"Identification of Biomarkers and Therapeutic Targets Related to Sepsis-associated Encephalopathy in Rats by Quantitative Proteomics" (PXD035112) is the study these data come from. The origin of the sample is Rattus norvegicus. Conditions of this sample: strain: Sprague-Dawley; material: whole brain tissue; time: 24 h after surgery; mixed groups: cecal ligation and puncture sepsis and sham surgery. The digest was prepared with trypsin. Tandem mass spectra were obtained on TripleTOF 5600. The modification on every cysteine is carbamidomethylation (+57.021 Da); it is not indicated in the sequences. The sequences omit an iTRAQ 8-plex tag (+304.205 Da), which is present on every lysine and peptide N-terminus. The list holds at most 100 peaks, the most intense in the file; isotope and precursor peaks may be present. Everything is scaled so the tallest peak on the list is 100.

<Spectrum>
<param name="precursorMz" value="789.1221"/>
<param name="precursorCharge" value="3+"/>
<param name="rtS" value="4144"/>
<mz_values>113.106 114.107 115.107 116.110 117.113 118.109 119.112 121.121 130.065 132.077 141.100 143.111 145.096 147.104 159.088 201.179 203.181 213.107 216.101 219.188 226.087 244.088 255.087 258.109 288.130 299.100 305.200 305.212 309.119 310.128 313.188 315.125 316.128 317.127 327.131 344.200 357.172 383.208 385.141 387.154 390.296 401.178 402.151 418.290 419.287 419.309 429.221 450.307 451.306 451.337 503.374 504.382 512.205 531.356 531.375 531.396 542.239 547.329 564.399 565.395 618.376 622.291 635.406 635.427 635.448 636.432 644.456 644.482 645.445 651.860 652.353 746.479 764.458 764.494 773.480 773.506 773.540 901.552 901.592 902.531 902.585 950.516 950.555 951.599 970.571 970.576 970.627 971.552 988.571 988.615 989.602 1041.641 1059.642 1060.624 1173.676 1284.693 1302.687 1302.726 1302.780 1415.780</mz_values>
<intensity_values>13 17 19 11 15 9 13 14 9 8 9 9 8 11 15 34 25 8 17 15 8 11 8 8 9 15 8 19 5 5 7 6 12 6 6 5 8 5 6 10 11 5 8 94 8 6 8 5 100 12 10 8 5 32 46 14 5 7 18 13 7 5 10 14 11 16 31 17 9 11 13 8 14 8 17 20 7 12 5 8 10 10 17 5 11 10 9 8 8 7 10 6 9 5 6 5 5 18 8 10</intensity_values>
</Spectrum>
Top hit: LLLEQSANEIWEAIK (confidence 99%)
PTMs: only the fixed ones
Chemical formula: C94[13C]14H177N25[15N]2O31
Precursor mass error: -2.9 ppm
Intensity explained: 39%
Backbone bonds with an ion: 13 of 14
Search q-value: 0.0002
Source protein: Ubiquitin-like modifier-activating enzyme ATG7 (Atg7, Q641Y5)
Position in protein: 99-113
Observed mass: 2364.344 Da
Residues the ladder does not order: I14-K15
Identified fragments:
564.399,y2+
635.448,y3+
764.494,y4+
950.555,y5+
418.290,b1+
531.375,b2+
644.456,b3+
773.506,b4+
901.552,b5+
988.615,b6+
1059.642,b7+
1173.676,b8+
1302.726,b9+
1415.780,b10+
746.479,y4-H2O+
970.576,b6-H2O+
971.552,b6-NH3+
1041.641,b7-H2O+
1284.693,b9-H2O+
390.296,a1+
503.374,a2+
401.178,QSAN internal
305.212,intact tag
113.106,reporter
114.107,reporter
115.107,reporter
116.110,reporter
117.113,reporter
118.109,reporter
119.112,reporter
121.121,reporter